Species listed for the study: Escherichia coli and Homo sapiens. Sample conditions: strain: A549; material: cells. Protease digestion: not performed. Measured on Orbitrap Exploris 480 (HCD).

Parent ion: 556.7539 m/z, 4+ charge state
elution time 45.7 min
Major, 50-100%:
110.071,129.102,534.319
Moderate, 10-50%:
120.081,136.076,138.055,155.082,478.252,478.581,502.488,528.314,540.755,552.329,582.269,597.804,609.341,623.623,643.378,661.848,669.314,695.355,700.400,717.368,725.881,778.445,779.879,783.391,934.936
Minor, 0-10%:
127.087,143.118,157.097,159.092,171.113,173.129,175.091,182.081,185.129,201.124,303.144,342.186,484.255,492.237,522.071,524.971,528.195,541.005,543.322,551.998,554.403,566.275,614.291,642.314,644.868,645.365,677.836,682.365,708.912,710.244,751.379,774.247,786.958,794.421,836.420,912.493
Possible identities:
#1 AM[+15.9949]HGDMDQKERDVIMREF 95%
Theoretical neutral mass: 2222.9871 Da; Precursor error: -0.3 ppm; Matched intensity: 34%; Bond coverage: 10 of 17; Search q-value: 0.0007; From protein: Eukaryotic initiation factor 4A-I (EIF4A1, P60842); Location: 301-318; Organism: Homo sapiens; Precursor neutral mass: 2222.986 Da; Residues whose order the peaks leave open: A1-M2, G4-D5, E10-D12, M15-F18
Annotated peaks: 110.071 [Imm-H] | 120.081 [Imm-F] | 155.082 [b2-CH4SO] | 484.255 [y11+++] | 528.195 [b5] | 540.755 [prec-CH4SO++++] | 541.005 [prec-CH4SO++++ 13C] | 566.275 [y13+++] | 582.269 [y4] | 597.804 [y9++] | 623.623 [y15+++] | 661.848 [y10++] | 669.314 [y16+++] | 695.355 [y5] | 717.368 [y11-NH3++] | 725.881 [y11++] | 774.247 [b7] | 783.391 [y12++] | 794.421 [y6] | 934.936 [y15++]